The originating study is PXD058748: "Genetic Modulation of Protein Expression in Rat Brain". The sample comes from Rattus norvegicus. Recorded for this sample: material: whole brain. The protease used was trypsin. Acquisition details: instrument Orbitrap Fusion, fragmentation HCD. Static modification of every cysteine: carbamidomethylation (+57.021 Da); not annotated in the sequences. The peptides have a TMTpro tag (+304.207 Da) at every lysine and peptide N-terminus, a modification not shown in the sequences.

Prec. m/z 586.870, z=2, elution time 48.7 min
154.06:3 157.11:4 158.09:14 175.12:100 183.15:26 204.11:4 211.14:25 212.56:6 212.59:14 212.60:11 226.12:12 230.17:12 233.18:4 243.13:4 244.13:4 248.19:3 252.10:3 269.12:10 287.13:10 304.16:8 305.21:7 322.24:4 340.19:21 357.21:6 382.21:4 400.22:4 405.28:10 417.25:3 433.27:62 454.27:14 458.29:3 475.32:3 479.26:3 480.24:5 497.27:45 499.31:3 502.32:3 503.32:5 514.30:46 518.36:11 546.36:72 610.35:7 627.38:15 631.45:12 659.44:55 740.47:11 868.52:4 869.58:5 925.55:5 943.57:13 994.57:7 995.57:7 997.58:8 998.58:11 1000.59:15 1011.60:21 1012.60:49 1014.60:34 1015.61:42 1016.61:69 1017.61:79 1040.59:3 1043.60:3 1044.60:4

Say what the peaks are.
175.12 = y1+, 546.36 = b2+, 433.27 = b1+, 659.44 = b3+, 514.30 = y4+, 497.27 = y4-NH3+, 183.15 = internal LP-CO, 211.14 = internal LP, 340.19 = internal PLE, 627.38 = y5+, 158.09 = y1-NH3+, 631.45 = a3+, 740.47 = y6+, 518.36 = a2+, 405.28 = a1+, 287.13 = y2-NH3+, 304.16 = y2+, 305.21 = intact tag, 610.35 = y5-NH3+, 869.58 = b5+, 243.13 = internal LE, 400.22 = y3-NH3+, 157.11 = y1-H2O+, 417.25 = y3+

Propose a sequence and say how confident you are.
{"QLLPLER": 0.99}

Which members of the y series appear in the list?
y1, y2, y3, y4, y5 and y6.